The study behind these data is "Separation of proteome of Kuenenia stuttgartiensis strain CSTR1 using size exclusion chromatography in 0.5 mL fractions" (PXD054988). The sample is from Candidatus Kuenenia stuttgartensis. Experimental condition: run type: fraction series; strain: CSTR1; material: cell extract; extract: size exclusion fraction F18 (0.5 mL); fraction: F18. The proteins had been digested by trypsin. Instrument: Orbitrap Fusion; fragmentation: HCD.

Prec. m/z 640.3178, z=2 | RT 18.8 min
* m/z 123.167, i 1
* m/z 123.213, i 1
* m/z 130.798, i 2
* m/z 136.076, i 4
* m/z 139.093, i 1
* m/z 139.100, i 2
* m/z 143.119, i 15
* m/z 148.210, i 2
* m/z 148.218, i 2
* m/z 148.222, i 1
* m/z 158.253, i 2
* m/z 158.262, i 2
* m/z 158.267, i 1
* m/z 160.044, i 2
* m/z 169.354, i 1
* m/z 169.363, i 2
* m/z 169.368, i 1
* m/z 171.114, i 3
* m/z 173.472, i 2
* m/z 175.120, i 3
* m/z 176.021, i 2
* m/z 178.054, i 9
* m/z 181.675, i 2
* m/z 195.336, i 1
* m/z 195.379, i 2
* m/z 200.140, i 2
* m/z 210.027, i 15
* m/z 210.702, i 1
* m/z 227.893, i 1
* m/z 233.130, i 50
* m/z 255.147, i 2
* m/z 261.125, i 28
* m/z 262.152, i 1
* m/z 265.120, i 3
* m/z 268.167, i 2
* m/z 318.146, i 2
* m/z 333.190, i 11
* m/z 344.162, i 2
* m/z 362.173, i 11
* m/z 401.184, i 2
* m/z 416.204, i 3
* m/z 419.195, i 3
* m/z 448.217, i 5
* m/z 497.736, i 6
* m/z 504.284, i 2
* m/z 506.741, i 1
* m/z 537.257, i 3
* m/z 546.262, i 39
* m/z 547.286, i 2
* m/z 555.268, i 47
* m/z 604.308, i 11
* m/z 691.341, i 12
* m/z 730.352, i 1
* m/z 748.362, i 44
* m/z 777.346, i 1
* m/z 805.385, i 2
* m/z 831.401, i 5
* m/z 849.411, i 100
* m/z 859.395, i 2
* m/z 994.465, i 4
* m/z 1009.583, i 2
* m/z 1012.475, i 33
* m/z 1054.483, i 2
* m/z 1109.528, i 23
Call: GIPYTGSGVDASR
Confidence in the match: 99%
PTMs: none
Backbone bonds with an ion: 11 of 12
Source protein: D-alanine--D-alanine ligase (ddlA, Q1Q6C5)
Taxon: Kuenenia stuttgartiensis
Measured neutral mass: 1278.621 Da
Labelled peaks: 849.411 y9; 233.130 int PY-CO; 555.268 y11++; 748.362 y8; 546.262 y11-H2O++; 1012.475 y10; 261.125 int PY; 1109.528 y11; 143.119 a2; 691.341 y7; 604.308 y6; 333.190 y3; 362.173 int PYT; 497.736 y10-H2O++; 831.401 y9-H2O; 448.217 y4; 136.076 imm. Y; 994.465 y10-H2O; 419.195 int PYTG; 175.120 y1; 265.120 int YT; 171.114 b2; 416.204 y9-H2O++; 547.286 y5; 344.162 int PYT-H2O; 268.167 b3; 262.152 y2; 730.352 y8-H2O; 506.741 y10++